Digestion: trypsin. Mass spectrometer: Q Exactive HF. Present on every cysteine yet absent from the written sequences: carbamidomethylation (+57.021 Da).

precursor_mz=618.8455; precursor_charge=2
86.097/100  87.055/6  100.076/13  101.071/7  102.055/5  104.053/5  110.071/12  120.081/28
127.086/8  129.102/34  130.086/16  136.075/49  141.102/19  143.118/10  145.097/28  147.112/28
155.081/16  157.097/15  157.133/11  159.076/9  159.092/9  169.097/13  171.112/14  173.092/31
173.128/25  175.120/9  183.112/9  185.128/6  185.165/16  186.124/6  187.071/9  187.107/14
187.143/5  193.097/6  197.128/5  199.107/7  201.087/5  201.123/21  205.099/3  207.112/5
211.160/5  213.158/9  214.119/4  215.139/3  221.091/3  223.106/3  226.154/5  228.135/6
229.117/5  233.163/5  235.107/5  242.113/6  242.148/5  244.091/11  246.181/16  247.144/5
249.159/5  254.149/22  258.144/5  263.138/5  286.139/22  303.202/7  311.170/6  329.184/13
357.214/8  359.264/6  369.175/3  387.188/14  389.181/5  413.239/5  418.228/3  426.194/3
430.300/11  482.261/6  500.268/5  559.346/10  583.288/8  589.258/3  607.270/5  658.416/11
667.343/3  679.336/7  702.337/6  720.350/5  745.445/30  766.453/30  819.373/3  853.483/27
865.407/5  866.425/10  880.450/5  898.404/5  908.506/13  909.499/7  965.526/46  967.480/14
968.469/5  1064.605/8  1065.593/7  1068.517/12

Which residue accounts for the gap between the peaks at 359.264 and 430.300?
Taking the difference yields 71.036, in agreement with alanine (A), residue mass 71.037.

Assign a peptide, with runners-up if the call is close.
ATVGYSVEAIVK (near certain, 99%)

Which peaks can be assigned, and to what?
86.097 is imm L/I, 102.055 is imm E, 129.102 is y1-H2O, 130.086 is y1-NH3, 136.075 is imm Y, 145.097 is a2, 147.112 is y1, 155.081 is b2-H2O, 173.092 is b2, 246.181 is y2, 254.149 is b3-H2O, 258.144 is TVG internal, 311.170 is b4-H2O, 329.184 is b4, 359.264 is y3, 387.188 is SVEA internal, 413.239 is VEAI internal, 430.300 is y4, 559.346 is y5, 658.416 is y6, 745.445 is y7, 908.506 is y8, 965.526 is y9, 1064.605 is y10

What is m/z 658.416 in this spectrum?
The ion y6 accounts for m/z 658.416: the last 6 residues (VEAIVK), charge 1+.